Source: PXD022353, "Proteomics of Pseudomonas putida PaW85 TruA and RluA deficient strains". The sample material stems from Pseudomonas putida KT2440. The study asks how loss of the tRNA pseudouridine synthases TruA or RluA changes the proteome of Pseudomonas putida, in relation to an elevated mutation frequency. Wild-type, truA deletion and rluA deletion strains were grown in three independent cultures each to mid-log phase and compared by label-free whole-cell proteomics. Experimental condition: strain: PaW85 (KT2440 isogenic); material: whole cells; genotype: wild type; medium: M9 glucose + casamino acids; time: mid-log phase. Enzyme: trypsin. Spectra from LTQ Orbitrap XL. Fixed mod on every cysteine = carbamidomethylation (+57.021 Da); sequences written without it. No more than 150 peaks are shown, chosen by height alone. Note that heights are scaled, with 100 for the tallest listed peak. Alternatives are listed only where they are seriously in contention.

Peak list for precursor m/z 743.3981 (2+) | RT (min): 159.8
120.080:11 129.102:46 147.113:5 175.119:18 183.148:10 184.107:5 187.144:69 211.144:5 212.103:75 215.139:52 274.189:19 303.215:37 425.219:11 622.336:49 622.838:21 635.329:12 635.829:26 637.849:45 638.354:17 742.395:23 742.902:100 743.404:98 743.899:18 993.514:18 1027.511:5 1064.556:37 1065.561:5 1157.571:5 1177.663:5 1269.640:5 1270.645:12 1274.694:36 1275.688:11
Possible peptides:
1) PNPLANGQGVIFMK [0.90]
Modified residues: none; Elemental formula: C67H108N18O18S; Calculated monoisotopic mass: 1484.7810 Da; Error: +0.5 ppm; Neutral mass: 1484.782 Da; Order not shown by the fragments: P1-N2, P3-L4, N6-I11, F12-M13
Annotation: 120.08 imm. F, 129.10 y1-H2O, 147.11 y1, 183.15 internal-PL-CO, 184.11 a2, 211.14 internal-PL, 212.10 b2, 425.22 y3, 637.85 y12^2, 638.35 y12^2+i, 993.51 y9, 1064.56 y10, 1065.56 y10+i, 1274.69 y12, 1275.69 y12+i